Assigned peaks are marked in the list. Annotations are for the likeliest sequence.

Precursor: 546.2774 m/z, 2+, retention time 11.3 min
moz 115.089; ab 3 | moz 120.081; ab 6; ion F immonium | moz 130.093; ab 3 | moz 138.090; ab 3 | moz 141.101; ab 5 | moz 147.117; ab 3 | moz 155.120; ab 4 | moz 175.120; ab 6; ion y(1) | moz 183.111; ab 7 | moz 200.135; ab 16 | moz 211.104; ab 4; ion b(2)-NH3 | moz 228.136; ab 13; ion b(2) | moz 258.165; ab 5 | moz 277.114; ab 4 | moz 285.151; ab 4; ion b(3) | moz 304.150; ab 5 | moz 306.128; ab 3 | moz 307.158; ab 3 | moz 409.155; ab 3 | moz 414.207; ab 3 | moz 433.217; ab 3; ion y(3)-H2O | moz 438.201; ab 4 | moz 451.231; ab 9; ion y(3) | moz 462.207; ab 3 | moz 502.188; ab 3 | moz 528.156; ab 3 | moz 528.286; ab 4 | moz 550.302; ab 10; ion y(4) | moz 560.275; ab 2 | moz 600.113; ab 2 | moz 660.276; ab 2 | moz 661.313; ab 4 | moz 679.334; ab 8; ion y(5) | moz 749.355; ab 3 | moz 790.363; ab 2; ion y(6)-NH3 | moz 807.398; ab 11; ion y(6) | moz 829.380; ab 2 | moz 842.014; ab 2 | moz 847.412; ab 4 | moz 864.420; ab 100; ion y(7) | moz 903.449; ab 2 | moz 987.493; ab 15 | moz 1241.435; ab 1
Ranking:
  NLGQEVFER | 0.99
PTMs: none | Theoretical neutral mass: 1090.5407 Da | Precursor error: -0.4 ppm | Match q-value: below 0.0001 | Order not shown by the fragments: N1-L2, F7-E8

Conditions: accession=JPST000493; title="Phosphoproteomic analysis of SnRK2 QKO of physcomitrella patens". Recorded for this sample: organism: Physcomitrella patens. Digestion enzyme: trypsin. Data were collected on TripleTOF 5600.